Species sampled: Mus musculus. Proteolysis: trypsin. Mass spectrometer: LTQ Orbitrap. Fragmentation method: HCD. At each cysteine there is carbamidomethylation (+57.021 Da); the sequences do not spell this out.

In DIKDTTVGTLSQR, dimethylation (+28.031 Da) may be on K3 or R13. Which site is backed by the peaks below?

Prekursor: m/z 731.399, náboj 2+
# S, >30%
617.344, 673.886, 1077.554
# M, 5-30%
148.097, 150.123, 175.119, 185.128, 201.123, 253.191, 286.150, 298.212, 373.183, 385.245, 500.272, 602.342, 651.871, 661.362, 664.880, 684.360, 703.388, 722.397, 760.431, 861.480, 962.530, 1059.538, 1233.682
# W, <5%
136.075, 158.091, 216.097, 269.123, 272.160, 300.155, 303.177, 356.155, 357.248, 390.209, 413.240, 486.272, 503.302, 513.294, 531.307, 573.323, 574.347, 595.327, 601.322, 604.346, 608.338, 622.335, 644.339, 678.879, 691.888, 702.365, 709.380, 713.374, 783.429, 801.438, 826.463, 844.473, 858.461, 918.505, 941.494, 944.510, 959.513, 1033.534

With the modification at K3, the peptide reads DIK[Dimethyl]DTTVGTLSQR. y6+ at 661.362, y9+ at 962.530 and y10+ at 1077.554 will fit K3 but will not fit R13.

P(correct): 0.90
Labelled peaks: 673.886: y12++, 1077.554: y10+, 617.344: y11++, 962.530: y9+, 661.362: y6+, 175.119: y1+, 385.245: b3+, 861.480: y8+, 760.431: y7+, 201.123: a2+, 500.272: b4+, 664.880: y12-H2O++, 1233.682: y11+, 722.397: prec-H2O++, 373.183: y3-NH3+, 1059.538: y10-H2O+, 684.360: b6-H2O+, 286.150: y2-NH3+, 573.323: a5+, 357.248: a3+, 801.438: b7+, 702.365: b6+, 158.091: y1-NH3+, 216.097: internal-SQ, 608.338: y11-H2O++, 941.494: b9-H2O+, 858.461: b8+, 959.513: b9+, 503.302: y4+, 783.429: b7-H2O+, 390.209: y3+, 601.322: b5+, 604.346: y5+, 944.510: y9-H2O+, 644.339: b12++, 272.160: internal-K[Dimethyl]D, 486.272: y4-NH3+, 303.177: y2+